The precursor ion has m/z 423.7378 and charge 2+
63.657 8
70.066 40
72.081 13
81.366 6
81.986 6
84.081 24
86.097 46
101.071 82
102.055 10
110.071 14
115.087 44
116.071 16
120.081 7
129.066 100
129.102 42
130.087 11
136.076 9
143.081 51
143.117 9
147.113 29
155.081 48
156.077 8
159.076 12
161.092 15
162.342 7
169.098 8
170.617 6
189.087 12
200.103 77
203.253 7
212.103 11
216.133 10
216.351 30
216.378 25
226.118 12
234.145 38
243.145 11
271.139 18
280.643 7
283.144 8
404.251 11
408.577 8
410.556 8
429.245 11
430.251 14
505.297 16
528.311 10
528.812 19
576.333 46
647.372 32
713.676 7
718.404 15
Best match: GAAAATGISK 99%
Calculated monoisotopic mass: 845.4607 Da
Error: +0.4 ppm
Intensity explained: 63%
Bonds covered: 7 of 9
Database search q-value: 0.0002
Source protein: PHD finger protein 20-like protein 1 (Phf20l1, Q8CCJ9)
Residues: 521-530
Organism: Mus musculus
Order taken from the database: G1-A2, G7-I8
Peak identities: 147.113 [y1]; 234.145 [y2]; 404.251 [y4]; 505.297 [y5]; 576.333 [y6]; 647.372 [y7]; 718.404 [y8]; 129.066 [b2]; 200.103 [b3]; 271.139 [b4]; 129.102 [y1-H2O]; 130.087 [y1-NH3]; 216.133 [y2-H2O]; 101.071 [a2]; 243.145 [a4]; 115.087 [internal-AA-CO]; 143.081 [internal-AA]; 159.076 [internal-TG]; 84.081 [K-NH3 immonium]; 86.097 [L/I immonium]

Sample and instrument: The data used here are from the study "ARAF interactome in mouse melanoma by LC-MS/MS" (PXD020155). Material from Mus musculus was analysed. Recorded for this sample: strain: NRAS-mutated mouse melanoma cells; material: cultured melanoma cells; medium: HAM F-12 with 10% fetal bovine serum; extract: anti-ARAF immunoprecipitation, on-bead tryptic digest. Proteolysis: trypsin. Precursors were fragmented using HCD; instrument: Q Exactive HF-X.